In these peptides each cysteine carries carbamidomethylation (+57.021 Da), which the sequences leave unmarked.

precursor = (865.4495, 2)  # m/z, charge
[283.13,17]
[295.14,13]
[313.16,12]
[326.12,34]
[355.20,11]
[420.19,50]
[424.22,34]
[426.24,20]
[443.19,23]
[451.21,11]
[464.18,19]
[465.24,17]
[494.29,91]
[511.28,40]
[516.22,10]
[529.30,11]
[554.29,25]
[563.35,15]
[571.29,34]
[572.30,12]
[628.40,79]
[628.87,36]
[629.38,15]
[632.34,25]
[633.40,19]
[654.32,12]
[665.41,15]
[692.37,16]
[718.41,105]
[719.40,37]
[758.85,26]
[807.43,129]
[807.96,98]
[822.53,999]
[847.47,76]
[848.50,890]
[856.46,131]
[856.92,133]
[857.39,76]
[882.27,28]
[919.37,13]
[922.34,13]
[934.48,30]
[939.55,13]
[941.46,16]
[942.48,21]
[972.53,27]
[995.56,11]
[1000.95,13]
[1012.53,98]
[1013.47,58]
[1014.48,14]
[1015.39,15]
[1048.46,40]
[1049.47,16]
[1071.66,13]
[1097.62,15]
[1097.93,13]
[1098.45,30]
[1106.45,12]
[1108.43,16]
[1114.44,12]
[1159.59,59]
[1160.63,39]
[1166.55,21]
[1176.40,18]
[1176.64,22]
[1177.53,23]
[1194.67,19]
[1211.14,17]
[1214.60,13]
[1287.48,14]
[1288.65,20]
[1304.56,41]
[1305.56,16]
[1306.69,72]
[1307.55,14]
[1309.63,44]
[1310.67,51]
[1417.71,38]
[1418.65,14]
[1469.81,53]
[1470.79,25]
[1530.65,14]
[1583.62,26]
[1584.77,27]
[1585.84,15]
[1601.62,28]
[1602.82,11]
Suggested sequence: KAILQQNTDFFYNK
Conf.: confident, 99%
Other candidates: none found
Modifications: none | Formula: C80H120N20O23 | Calculated monoisotopic mass: 1728.8835 Da | Precursor error: +0.5 ppm | Intensity explained: 22% | Backbone bonds with an ion: 9 of 13 | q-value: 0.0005 | Observed mass: 1728.884 Da | Order taken from the database: K1-I3, T8-D9, N13-K14
Fragment matches:
- y3, 424.22
- b4, 426.24
- y4, 571.29
- y4 isotope, 572.30
- y5, 718.41
- y5 isotope, 719.40
- prec-H2O++, 856.46
- y7, 934.48
- b9, 1012.53
- b9 isotope, 1013.47
- y8, 1048.46
- y8 isotope, 1049.47
- b10, 1159.59
- b10 isotope, 1160.63
- y9, 1176.64
- b11-H2O, 1288.65
- y10, 1304.56
- y10 isotope, 1305.56
- b11, 1306.69
- b11 isotope, 1307.55
- y11, 1417.71
- y11 isotope, 1418.65
- b12, 1469.81
- b12 isotope, 1470.79

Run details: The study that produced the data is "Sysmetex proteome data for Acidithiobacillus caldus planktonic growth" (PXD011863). Species sampled: Acidithiobacillus caldus. The sample: material: planktonic cells. Proteolytic enzyme: trypsin. The instrument used was LTQ Orbitrap Elite. Fragment tolerance: 0.5 m/z.